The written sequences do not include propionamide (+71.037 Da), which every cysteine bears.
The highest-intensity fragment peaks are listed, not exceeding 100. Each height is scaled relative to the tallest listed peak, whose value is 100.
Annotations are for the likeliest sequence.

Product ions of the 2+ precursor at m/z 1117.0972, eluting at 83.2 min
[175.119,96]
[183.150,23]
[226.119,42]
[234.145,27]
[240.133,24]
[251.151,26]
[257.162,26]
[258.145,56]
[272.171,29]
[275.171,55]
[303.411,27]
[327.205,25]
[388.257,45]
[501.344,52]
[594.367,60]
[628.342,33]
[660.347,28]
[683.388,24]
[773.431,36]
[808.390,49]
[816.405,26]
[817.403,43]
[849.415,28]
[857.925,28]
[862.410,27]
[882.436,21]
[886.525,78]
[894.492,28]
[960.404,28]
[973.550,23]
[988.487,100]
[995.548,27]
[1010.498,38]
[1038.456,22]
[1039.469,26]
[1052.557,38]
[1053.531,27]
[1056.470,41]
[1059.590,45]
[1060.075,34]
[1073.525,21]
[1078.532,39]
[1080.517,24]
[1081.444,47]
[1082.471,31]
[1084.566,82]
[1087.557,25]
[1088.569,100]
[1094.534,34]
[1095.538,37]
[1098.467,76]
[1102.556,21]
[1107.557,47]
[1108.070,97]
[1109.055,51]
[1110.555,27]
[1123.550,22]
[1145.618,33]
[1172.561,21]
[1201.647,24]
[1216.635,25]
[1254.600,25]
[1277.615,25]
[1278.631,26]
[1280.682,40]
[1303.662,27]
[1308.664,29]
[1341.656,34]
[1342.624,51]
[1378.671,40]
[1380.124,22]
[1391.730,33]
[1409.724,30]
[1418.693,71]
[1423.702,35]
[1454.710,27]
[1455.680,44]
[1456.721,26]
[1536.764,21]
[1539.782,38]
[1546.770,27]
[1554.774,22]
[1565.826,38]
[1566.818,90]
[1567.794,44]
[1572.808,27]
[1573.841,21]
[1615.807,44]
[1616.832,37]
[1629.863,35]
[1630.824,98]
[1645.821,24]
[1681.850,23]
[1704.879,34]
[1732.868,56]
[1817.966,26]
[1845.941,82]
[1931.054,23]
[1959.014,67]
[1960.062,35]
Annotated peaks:
ion	m/z
y2 +QK	275.17
y3 +I	388.26
y4 +L	501.34
y10	1145.62
y14	1573.84
y18(2+)	1059.59
b5	660.35
b6 +L	773.43
b7 +L	886.53
b8 +S	973.55
b9 +D	1088.57
b10 +Q	1216.64
b11 +S	1303.66
b12 +D	1418.69
b13 +Q	1546.77
b14(2+) +S	817.40
b15 +V	1732.87
b16 +L	1845.94
b17 +I	1959.01
y2-H2O	257.16
y2-NH3	258.15
b14-H2O(2+)	808.39
b15-H2O(2+)	857.93
parent-H2O(2+)	1108.07
ID: DRFIQLLSDQSDQSVLIQK (confidence 99%)
Modified residues: none; Precursor mass error: +2.2 ppm; Explained intensity: 30%; Bond coverage: 14 of 18; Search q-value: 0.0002; Protein: Importin-7 (IPO7, O95373); Species: Homo sapiens; Neutral mass: 2232.180 Da; Residues the ladder does not order: R2-Q5, Q18-K19

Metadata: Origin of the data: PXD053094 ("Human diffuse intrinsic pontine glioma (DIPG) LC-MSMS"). Species of origin: Homo sapiens. The sample: material: anti-Flag immunoprecipitate from whole-cell lysate; extract: Flag affinity pull-down, SDS-PAGE gel bands. For digestion, trypsin was used. MS instrument: Q Exactive HF | fragmentation: HCD.